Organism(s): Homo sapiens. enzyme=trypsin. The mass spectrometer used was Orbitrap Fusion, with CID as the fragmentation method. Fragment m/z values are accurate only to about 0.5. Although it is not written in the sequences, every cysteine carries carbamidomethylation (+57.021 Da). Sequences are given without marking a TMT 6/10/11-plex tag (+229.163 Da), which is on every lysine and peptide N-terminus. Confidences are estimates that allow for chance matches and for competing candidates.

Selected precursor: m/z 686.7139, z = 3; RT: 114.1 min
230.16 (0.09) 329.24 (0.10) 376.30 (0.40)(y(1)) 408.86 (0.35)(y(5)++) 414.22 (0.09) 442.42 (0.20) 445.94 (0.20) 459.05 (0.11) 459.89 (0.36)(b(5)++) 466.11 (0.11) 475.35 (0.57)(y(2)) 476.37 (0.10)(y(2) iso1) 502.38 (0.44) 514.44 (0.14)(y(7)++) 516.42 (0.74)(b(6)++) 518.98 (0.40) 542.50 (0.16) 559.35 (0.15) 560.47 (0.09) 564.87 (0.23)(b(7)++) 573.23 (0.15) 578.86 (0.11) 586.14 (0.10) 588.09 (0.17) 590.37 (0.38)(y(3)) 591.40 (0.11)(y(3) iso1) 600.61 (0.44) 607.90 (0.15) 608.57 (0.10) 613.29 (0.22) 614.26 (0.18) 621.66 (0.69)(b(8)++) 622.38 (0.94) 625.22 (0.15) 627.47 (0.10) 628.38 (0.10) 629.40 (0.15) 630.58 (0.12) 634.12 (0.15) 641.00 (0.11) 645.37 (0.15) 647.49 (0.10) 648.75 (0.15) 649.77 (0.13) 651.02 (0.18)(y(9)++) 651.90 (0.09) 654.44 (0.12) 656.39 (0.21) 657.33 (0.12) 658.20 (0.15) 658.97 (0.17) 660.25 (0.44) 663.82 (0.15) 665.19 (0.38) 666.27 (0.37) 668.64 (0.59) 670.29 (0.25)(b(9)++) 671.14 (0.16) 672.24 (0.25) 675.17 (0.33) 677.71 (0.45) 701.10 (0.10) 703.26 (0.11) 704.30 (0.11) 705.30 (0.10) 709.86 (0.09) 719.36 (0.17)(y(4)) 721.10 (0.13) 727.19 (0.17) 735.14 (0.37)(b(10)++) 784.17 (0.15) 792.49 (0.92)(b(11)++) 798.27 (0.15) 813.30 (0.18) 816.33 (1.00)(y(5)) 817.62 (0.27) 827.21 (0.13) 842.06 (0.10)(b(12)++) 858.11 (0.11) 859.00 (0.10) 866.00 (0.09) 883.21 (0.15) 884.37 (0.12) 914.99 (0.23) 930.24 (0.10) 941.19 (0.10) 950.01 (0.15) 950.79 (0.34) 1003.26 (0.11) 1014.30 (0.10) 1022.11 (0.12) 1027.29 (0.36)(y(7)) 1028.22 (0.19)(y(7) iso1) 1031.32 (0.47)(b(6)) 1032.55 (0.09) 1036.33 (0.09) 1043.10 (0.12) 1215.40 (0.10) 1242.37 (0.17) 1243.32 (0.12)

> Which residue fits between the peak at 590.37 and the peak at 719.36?
Taking the difference yields 128.99, in agreement with glutamate (E), residue mass 129.04.

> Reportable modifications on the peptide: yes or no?
No.

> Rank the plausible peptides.
RLMQCLPNPEDVK [secure, 99%]

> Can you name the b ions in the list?
b5, b6, b7, b8, b9, b10, b11 and b12.

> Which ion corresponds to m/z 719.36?
Peak at m/z 719.36, assigned y(4): the last 4 residues (EDVK), charge 1+.

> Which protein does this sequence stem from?
C4b-binding protein alpha chain (C4BPA, P04003), residues 554 to 566.

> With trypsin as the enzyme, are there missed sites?
1 skipped, after R1.